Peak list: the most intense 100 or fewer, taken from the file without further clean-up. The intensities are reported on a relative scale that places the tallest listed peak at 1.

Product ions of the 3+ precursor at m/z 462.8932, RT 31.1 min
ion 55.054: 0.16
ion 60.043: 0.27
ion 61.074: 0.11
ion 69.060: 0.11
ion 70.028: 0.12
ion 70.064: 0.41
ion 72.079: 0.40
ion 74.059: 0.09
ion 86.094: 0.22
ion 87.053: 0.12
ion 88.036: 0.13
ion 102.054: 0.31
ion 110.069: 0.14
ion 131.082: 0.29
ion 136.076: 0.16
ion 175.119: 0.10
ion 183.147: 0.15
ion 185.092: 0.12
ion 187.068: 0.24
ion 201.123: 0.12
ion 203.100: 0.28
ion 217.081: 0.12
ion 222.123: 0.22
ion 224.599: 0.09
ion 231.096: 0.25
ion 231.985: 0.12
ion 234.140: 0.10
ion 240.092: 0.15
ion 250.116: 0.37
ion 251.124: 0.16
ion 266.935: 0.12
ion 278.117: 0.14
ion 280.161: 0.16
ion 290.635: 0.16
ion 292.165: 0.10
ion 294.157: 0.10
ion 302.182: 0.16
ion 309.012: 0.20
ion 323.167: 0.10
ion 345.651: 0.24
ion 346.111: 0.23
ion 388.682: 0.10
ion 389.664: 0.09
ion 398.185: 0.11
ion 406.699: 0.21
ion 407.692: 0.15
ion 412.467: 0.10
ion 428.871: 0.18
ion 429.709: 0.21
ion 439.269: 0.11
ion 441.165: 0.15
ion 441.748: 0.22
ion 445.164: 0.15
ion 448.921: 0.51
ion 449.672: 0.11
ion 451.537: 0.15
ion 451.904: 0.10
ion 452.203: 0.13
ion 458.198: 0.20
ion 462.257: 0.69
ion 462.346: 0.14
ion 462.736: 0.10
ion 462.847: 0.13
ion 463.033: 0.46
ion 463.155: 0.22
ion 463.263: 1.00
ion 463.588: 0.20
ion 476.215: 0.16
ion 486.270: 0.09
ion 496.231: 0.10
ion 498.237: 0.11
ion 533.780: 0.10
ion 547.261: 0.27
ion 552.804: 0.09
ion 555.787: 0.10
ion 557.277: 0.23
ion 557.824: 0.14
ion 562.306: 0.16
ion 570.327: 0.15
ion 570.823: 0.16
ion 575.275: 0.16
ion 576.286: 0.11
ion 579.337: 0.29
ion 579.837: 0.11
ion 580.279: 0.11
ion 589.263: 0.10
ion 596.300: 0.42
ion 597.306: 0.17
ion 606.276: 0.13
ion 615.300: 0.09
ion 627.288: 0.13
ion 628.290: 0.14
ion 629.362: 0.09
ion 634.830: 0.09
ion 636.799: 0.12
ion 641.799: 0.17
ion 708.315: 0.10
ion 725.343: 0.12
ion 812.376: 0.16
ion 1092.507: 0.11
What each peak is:
60.043 → imm. S
70.064 → imm. P
72.079 → imm. V
74.059 → imm. T
87.053 → a1
102.054 → imm. E
136.076 → imm. Y
250.116 → a2
278.117 → b2
398.185 → y6-NH3 2+
406.699 → y6 2+
458.198 → b4-H2O
463.263 → y3-H2O
476.215 → b4
498.237 → y8-NH3 2+
557.277 → b5-H2O
575.275 → b5
596.300 → y4
597.306 → y4 isotope
628.290 → y10-NH3 2+
636.799 → y10 2+
708.315 → y5-NH3
725.343 → y5
812.376 → y6
1092.507 → y9-NH3
Best candidate: NYPTVSEDYKK(carb) - 80%; NYPTVSEDYK(carb)K - 10%

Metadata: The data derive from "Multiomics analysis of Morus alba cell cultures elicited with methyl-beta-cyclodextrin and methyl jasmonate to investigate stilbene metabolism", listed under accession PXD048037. Sample species: Morus alba. Sample conditions: material: suspension culture cells; extract: total protein, phenol extraction, tryptic digest. The digesting enzyme was trypsin. Peptides were fragmented with CID and the spectra were recorded on 6550 iFunnel Q-TOF LC/MS.